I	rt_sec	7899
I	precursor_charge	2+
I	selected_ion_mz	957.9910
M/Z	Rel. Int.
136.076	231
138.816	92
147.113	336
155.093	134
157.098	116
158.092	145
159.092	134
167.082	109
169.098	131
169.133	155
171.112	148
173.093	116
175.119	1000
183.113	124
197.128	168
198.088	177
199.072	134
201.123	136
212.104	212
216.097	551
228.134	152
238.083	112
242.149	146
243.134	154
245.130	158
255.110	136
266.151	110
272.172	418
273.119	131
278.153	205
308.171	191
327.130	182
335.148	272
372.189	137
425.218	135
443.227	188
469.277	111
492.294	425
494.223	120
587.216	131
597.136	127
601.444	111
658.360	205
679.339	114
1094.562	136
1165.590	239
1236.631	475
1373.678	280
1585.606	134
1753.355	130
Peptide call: NTGVAVHAASGELTDAFVR, probability 99%
PTMs: none | Calculated mass: 1913.9595 Da | Bonds covered: 10 of 18 | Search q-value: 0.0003 | From protein: E1 ubiquitin-activating enzyme (CHLRE_09g386400v5, A8J1C1) | Species: Chlamydomonas reinhardtii | Order not fixed by the main ion series: N1-T2, S10-D15, A16-V18
Ions assigned: 157.098 = int. GV, 158.092 = y1-NH3, 171.112 = int. VA, 175.119 = y1, 198.088 = b2-H2O, 199.072 = b2-NH3, 216.097 = b2, 228.134 = int. GVA, 243.134 = int. EL, 255.110 = b3-H2O, 273.119 = b3, 308.171 = int. AVH, 372.189 = b4, 425.218 = b5-H2O, 443.227 = b5, 492.294 = y4, 679.339 = b7, 1094.562 = y10, 1165.590 = y11, 1236.631 = y12, 1373.678 = y13

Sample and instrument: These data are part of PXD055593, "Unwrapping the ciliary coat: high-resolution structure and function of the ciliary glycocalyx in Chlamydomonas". Organism(s): Chlamydomonas reinhardtii. Sample details: strain: M32; genotype: wild type; material: isolated cilia. The sample was digested using trypsin. Acquired on Q Exactive HF with HCD.